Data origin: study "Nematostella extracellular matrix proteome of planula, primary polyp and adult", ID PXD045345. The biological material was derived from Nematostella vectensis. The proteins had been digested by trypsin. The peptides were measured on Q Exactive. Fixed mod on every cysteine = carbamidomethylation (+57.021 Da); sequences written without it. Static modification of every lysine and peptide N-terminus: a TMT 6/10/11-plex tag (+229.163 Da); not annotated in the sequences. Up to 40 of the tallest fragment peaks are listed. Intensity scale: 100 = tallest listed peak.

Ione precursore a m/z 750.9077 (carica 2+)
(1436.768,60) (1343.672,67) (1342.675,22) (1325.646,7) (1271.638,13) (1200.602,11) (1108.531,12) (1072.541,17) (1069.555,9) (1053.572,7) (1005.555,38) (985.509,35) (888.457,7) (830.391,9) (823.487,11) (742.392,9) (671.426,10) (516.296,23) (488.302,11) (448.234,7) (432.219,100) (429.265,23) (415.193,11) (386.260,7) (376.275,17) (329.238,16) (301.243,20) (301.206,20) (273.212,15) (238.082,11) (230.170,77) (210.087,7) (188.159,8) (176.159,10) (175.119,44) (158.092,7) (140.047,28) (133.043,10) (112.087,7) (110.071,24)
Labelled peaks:
175.119: y1 +R
448.234: y3 +CL
888.457: y7
985.509: y8 +P
1072.541: y9 +S
1200.602: y10 +Q
301.206: b1 +A
429.265: b2 +Q
516.296: b3 +S
823.487: b6 +PPI
1053.572: b8 +TE
158.092: y1-NH3
273.212: a1
488.302: a3
742.392: precursor-NH3²⁺
112.087: R-NH3 immonium
133.043: C(cam) immonium
230.170: cleaved tag
Suggested sequence: AQSPPITECLR [0.99]
Mods: only the fixed ones
Calculated monoisotopic mass: 1499.7969 Da
Error: +2.6 ppm
Backbone bonds with an ion: 7 of 10
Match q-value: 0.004
From protein: ShKT domain-containing protein (NEMVEDRAFT_v1g196456, A7RFK7)
Position in protein: 124-134
Species: Nematostella vectensis
Measured neutral mass: 1499.801 Da
Order not shown by the fragments: P5-I6, T7-E8, C9-L10